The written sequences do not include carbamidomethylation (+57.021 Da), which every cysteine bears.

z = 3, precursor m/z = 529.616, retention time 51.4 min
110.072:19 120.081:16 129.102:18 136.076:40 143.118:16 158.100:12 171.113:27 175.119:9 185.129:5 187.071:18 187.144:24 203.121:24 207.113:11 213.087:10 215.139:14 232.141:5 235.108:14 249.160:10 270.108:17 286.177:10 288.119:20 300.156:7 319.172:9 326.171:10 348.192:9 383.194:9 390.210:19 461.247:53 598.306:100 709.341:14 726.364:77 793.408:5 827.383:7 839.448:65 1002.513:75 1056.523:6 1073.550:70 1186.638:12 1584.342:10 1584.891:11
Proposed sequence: LGETLAYLQHAASGR - very strong, 99%
Mods: none; Calculated monoisotopic mass: 1585.8213 Da; Matched intensity: 85%; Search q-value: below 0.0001
Peaks accounted for:
* 175.119 = y(1)+
* 232.141 = y(2)+
* 319.172 = y(3)+
* 390.210 = y(4)+
* 461.247 = y(5)+
* 598.306 = y(6)+
* 726.364 = y(7)+
* 839.448 = y(8)+
* 1002.513 = y(9)+
* 1073.550 = y(10)+
* 1186.638 = y(11)+
* 171.113 = b(2)+
* 300.156 = b(3)+
* 709.341 = y(7)-NH3+
* 1056.523 = y(10)-NH3+
* 383.194 = b(4)-H2O+
* 143.118 = a(2)+
* 185.129 = LA internal
* 187.071 = GE internal
* 187.144 = TL-CO internal
* 207.113 = AY-CO internal
* 215.139 = TL internal
* 235.108 = AY internal
* 270.108 = GET-H2O internal
* 286.177 = TLA internal
* 288.119 = GET internal
* 348.192 = LAY internal
* 110.072 = imm(H)
* 136.076 = imm(Y)

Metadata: Derived from Schistosoma mansoni. Proteins were subjected to digestion with trypsin.